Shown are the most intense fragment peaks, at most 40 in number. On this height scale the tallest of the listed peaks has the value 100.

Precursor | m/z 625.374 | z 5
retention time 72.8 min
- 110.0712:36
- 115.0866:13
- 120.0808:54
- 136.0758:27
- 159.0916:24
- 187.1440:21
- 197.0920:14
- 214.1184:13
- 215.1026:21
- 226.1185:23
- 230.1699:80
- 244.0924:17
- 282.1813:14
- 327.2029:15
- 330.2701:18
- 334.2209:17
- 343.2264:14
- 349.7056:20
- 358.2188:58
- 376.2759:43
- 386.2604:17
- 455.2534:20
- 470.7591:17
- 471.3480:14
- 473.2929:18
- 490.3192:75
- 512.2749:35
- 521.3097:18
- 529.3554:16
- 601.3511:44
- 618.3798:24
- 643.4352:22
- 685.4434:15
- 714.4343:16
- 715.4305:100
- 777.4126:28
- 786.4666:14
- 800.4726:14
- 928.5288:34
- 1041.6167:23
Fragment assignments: 376.2759: y1 +K(tmt) | 490.3192: y2 +N | 618.3798: y3 +Q | 715.4305: y4 +P | 358.2188: y4(2+) | 786.4666: y5 +A | 215.1026: b2 +(ac)-AT | 685.4434: b4 +LK(tmt) | 343.2264: b4(2+) | 800.4726: b5 +D | 928.5288: b6 +Q | 1041.6167: b7 +L | 521.3097: b7(2+) | 473.2929: y2-17 | 601.3511: y3-17 | 349.7056: y4-17(2+) | 197.0920: b2-18 | 334.2209: b4-18(2+) | 214.1184: int(VN) | 226.1185: int(PQ) | 244.0924: int(DQ) | 327.2029: int(IVN) | 471.3480: int(LK(tmt)) | 714.4343: int(LK(tmt)DQ) | 230.1699: intact tag
Possible peptides:
  (ac)-ATLK(tmt)DQLIVNLLK(tmt)EEQAPQNK(tmt)	99%
PTMs: acetylation on the N-terminus, a TMT 6/10/11-plex tag on K4, a TMT 6/10/11-plex tag on K13 and a TMT 6/10/11-plex tag on K21
Share of listed intensity explained: 67%
Cleavages seen: 10 of 20
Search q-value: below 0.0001

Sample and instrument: Organism of origin: Mus musculus. Recorded for this sample: strain: C57BL/6N; sex: male and female mixed in TMT set. Proteins were proteolysed with trypsin. The fragmentation method was HCD, and the measurements were made on Orbitrap Exploris 240.